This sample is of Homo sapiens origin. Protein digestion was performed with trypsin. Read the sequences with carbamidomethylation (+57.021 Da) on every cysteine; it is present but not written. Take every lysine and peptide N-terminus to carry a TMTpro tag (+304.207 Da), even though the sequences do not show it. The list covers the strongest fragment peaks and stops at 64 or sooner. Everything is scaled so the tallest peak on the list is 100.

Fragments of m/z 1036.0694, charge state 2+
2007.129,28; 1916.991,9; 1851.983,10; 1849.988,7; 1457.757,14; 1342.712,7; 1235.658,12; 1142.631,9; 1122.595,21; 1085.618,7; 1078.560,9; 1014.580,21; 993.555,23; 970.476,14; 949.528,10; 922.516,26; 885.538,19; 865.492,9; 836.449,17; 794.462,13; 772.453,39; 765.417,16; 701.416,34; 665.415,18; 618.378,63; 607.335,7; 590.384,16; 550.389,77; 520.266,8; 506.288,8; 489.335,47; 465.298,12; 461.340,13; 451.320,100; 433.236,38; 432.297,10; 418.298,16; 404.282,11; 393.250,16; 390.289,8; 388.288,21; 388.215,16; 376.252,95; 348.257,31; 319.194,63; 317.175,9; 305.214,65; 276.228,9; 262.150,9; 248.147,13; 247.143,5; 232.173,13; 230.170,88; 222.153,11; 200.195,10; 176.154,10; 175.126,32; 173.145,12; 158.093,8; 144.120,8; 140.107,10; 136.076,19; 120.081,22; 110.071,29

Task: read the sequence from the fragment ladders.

For the precursor at m/z 1036.0694 in charge state 2+, the neutral mass is 2070.124 Da.

y series from the C-terminal end, starting value H2O + H+ (19.018):
y1 451.320: +432.302 = K(+304.21)
y2 550.389: +99.069 = V
y3 665.415: +115.026 = D
y4 794.462: +129.047 = E
y5 865.492: +71.030 = A
y6 922.516: +57.024 = G
y7 993.555: +71.039 = A
y8 1122.595: +129.040 = E
Whole peptide (MH+) minus the last y ion: 948.54 = an open gap

Start at 1.007 (a proton) and follow the b series from the N-terminus:
b1 376.252: +375.245 = A with the terminal +304.21
b2 489.335: +113.083 = L/I
b3 618.378: +129.043 = E
b4 765.417: +147.039 = M(+15.99)
b5 836.449: +71.032 = A
b6 949.528: +113.079 = L/I

The matched peptide reads ALEM[+15.9949]AIEAGAEDVK and has a calculated mass of 2070.116 Da. These steps cannot tell L from I.

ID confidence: secure
Explained peaks:
tag ion 305.214
a1 348.257
b1 376.252
y1 451.320
a2 461.340
b2 489.335
y2 550.389
a3 590.384
b3 618.378
y3 665.415
b4-CH4SO 701.416
b4 765.417
b5-CH4SO 772.453
y4 794.462
b5 836.449
y5 865.492
b6-CH4SO 885.538
y6 922.516
b6 949.528
y7 993.555
b7-CH4SO 1014.580
b8-CH4SO 1085.618
y8 1122.595
b9-CH4SO 1142.631
b11-CH4SO 1342.712